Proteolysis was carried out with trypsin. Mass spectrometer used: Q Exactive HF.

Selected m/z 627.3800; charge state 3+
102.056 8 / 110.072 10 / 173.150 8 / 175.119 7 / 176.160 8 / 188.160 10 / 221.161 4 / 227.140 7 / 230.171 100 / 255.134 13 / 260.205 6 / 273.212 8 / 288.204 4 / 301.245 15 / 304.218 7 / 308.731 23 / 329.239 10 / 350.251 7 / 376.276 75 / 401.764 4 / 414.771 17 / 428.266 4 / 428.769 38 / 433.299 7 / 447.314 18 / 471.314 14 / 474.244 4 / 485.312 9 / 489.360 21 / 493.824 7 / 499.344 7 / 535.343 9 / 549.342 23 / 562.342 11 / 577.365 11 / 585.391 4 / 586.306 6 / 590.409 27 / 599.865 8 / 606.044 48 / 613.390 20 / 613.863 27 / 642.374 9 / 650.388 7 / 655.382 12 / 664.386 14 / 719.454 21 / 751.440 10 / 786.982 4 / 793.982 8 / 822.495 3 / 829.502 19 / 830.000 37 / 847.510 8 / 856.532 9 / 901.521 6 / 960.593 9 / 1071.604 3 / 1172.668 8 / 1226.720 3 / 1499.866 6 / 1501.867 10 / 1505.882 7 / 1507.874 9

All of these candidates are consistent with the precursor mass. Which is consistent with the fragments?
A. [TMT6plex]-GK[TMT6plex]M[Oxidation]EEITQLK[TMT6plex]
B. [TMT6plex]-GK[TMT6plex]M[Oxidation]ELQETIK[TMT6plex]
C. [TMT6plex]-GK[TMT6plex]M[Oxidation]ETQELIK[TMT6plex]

Option B: [TMT6plex]-GK[TMT6plex]M[Oxidation]ELQETIK[TMT6plex]. The number of matched b and y ions is 3 for A, 6 for B and 3 for C.

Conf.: almost certain
Matched peaks:
376.276  y1+ +K[TMT6plex]
489.360  y2+ +I
590.409  y3+ +T
719.454  y4+ +E
847.510  y5+ +Q
960.593  y6+ +L
829.502  y5-H2O+
1172.668  y8-CH4SO+
856.532  b4-CH4SO+
1226.720  b7-CH4SO+
606.044  p-CH4SO+++
102.056  imm E
230.171  cleaved tag